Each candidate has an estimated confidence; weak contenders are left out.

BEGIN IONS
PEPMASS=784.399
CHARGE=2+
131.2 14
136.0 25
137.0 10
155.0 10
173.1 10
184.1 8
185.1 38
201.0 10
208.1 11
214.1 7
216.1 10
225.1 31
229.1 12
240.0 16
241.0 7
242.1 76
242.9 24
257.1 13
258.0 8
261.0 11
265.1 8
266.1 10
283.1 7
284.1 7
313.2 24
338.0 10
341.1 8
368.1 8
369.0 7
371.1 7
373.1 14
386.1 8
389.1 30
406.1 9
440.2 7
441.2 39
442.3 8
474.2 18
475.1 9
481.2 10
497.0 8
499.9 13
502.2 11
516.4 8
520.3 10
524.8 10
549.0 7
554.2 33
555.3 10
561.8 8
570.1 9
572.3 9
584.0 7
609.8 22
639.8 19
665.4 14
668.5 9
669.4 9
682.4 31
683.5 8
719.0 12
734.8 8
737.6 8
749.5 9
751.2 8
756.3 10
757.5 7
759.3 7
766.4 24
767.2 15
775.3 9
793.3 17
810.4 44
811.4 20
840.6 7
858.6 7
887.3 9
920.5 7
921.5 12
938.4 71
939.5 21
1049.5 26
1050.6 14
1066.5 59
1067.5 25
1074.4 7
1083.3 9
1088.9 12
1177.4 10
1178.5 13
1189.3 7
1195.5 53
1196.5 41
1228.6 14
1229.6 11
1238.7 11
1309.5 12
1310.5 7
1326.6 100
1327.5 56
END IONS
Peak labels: 185.1 = y1 +R[Label:13C(6)15N(4)] | 313.2 = y2 +Q | 441.2 = y3 +Q | 554.2 = y4 +L | 682.4 = y5 +Q | 810.4 = y6 +Q | 938.4 = y7 +Q | 1066.5 = y8 +Q | 1195.5 = y9 +E | 1326.6 = y10 +M | 242.1 = b2 +LQ | 373.1 = b3 +M | 502.2 = b4 +E | 793.3 = y6-NH3 | 920.5 = y7-H2O | 1049.5 = y8-NH3 | 1178.5 = y9-NH3 | 225.1 = b2-NH3 | 214.1 = a2 | 474.2 = a4 | 775.3 = prec-H2O++ | 442.3 = y3 iso1 | 555.3 = y4 iso1 | 683.5 = y5 iso1 | 811.4 = y6 iso1 | 939.5 = y7 iso1 | 1050.6 = y8-NH3 iso1 | 1067.5 = y8 iso1 | 1196.5 = y9 iso1 | 1327.5 = y10 iso1
First choice: LQMEQQQQLQQR[Label:13C(6)15N(4)] - 99%
Calculated monoisotopic mass: 1566.7812 Da; Bonds covered: 10 of 11; Taxon: Homo sapiens; Observed mass: 1566.783 Da; Residues the ladder does not order: L1-Q2

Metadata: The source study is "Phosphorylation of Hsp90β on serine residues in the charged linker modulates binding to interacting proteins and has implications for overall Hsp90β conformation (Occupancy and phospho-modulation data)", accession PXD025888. The sample analysed here came from Homo sapiens. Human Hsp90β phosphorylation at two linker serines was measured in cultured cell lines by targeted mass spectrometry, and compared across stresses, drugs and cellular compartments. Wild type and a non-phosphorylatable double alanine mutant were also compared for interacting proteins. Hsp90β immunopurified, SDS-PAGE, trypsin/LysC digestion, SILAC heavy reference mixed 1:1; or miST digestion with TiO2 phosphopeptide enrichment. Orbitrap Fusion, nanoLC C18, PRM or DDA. The mass spectrometer used for acquisition was Orbitrap Fusion. Expect fragment mass errors of up to 0.5 m/z.